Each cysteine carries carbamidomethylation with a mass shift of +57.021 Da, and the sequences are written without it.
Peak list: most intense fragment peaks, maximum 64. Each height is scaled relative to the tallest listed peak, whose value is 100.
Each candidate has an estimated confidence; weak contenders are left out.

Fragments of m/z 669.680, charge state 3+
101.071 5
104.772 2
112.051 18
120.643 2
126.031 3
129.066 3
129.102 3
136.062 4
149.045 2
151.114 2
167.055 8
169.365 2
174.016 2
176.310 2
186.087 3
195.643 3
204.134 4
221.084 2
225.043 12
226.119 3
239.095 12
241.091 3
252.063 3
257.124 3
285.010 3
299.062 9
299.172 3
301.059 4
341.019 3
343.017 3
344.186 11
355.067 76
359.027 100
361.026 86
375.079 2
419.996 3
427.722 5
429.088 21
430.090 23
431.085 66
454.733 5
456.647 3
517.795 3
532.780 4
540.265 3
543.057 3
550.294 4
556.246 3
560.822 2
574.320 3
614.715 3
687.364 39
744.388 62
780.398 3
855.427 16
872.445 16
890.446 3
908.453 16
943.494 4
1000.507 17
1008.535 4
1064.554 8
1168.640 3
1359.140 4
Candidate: GAIGPQGAQGAVGAQGP[+15.9949]P[+15.9949]GSIGK, probability 0.75
Ion assignments:
101.071 5 a2
104.772 2 ?
112.051 18 ?
120.643 2 ?
126.031 3 ?
129.066 3 b2
129.102 3 y1-H2O
136.062 4 ?
149.045 2 ?
151.114 2 ?
167.055 8 ?
169.365 2 ?
174.016 2 ?
176.310 2 ?
186.087 3 ?
195.643 3 ?
204.134 4 y2
221.084 2 ?
225.043 12 ?
226.119 3 ?
239.095 12 ?
241.091 3 ?
252.063 3 ?
257.124 3 QGA internal
285.010 3 ?
299.062 9 ?
299.172 3 b4
301.059 4 ?
341.019 3 ?
343.017 3 ?
344.186 11 y7(2+)
355.067 76 ?
359.027 100 ?
361.026 86 ?
375.079 2 ?
419.996 3 ?
427.722 5 y9-H2O(2+)
429.088 21 ?
430.090 23 ?
431.085 66 ?
454.733 5 ?
456.647 3 ?
517.795 3 ?
532.780 4 ?
540.265 3 ?
543.057 3 ?
550.294 4 y12(2+)
556.246 3 ?
560.822 2 ?
574.320 3 y6
614.715 3 ?
687.364 39 y7
744.388 62 y8
780.398 3 b9
855.427 16 y9-NH3
872.445 16 y9
890.446 3 b11-H2O
908.453 16 b11
943.494 4 y10
1000.507 17 y11
1008.535 4 ?
1064.554 8 b13
1168.640 3 ?
1359.140 4 ?

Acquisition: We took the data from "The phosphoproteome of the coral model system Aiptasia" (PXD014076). The analysed material came from Exaiptasia diaphana. Sample conditions: material: whole anemones; extract: TiO2 phosphopeptide enrichment after high pH fractionation. Proteolysis was carried out with trypsin. Multiply charged fragments may be listed at their singly charged m/z, since the data were charge-deconvoluted.